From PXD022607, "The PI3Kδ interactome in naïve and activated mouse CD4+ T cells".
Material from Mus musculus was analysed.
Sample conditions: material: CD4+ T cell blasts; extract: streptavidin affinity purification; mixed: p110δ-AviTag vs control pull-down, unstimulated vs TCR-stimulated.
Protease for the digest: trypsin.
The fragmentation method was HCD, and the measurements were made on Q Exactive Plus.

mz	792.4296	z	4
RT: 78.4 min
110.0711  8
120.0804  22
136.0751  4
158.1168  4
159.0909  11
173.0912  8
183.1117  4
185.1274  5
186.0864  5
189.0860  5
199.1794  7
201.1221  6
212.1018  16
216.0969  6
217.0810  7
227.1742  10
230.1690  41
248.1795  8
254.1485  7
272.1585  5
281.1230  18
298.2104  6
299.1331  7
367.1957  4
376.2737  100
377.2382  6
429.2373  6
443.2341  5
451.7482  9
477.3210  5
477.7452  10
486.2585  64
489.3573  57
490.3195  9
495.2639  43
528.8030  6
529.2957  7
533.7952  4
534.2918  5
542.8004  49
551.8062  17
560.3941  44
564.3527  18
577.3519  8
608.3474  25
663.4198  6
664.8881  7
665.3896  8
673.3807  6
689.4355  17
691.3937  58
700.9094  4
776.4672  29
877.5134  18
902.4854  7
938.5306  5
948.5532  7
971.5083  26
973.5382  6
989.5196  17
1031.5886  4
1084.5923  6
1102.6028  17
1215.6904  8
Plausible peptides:
- [+229.1629]-FISNPNSIILAVTAANTDM[+15.9949]ATSEALK[+229.1629] (confidence 0.99)
Molecular formula: C133[13C]8H234N32[15N]2O45S
Monoisotopic mass: 3165.6997 Da
Mass error: -3.3 ppm
Backbone bonds with an ion: 15 of 25
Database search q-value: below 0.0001
Source protein: Dynamin-1-like protein (Dnm1l, Q8K1M6)
Residues: 173-198
Taxon: Mus musculus
Neutral mass: 3165.689 Da
Residues whose order the peaks leave open: P5-N6, L10-M19
Fragment annotation: 376.2737 y1; 691.3937 b4; 489.3573 y2; 560.3941 y3; 230.1690 intact tag; 776.4672 y5; 971.5083 b7-H2O; 120.0804 immonium F; 281.1230 int. SNP-H2O; 877.5134 y6; 1102.6028 b8; 689.4355 y4; 989.5196 b7; 212.1018 int. NP; 227.1742 int. II; 490.3195 b2; 173.0912 int. TA; 577.3519 b3; 1215.6904 b9; 299.1331 int. SNP; 199.1794 int. II-CO; 948.5532 y7; 902.4854 b6; 254.1485 int. AVT-H2O; 217.0810 int. TD; 1084.5923 b8-H2O; 216.0969 int. NT; 673.3807 b4-H2O; 377.2382 b1; 201.1221 int. IS; 298.2104 int. ILA; 185.1274 int. LA; 189.0860 int. TS; 186.0864 int. AN; 272.1585 int. AVT; 183.1117 int. IS-H2O; 1031.5886 y8-CH4SO